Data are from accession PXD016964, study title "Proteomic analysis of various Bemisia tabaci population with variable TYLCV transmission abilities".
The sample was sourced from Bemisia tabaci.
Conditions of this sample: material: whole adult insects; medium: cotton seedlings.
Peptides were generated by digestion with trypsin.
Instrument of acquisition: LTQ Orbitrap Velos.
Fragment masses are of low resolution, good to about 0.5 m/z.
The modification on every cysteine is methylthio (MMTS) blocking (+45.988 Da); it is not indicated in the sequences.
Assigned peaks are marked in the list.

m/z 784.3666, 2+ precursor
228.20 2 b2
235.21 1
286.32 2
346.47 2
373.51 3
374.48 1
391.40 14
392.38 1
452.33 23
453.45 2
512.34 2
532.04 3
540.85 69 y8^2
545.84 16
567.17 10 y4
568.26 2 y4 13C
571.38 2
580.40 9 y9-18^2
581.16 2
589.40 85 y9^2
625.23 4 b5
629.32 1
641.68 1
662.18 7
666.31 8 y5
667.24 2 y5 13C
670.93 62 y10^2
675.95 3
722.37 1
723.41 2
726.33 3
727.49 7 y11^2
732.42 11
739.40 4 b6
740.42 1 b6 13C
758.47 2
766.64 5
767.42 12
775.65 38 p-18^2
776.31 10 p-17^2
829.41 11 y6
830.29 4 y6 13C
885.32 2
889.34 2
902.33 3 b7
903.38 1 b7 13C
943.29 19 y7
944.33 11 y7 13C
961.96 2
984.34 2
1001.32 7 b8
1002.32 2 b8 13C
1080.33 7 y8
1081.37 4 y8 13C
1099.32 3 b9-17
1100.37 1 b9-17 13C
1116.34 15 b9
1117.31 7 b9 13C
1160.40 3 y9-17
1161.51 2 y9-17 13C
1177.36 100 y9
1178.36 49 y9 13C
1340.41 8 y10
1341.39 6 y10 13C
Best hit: NIYPHNYVDYNR (0.99)
Modified residues: none
Chemical formula: C71H98N20O21
Monoisotopic mass: 1566.7215 Da
Mass error: -1.8 ppm
Intensity explained: 82%
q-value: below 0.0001
Taxon: Bemisia tabaci
Neutral mass: 1566.719 Da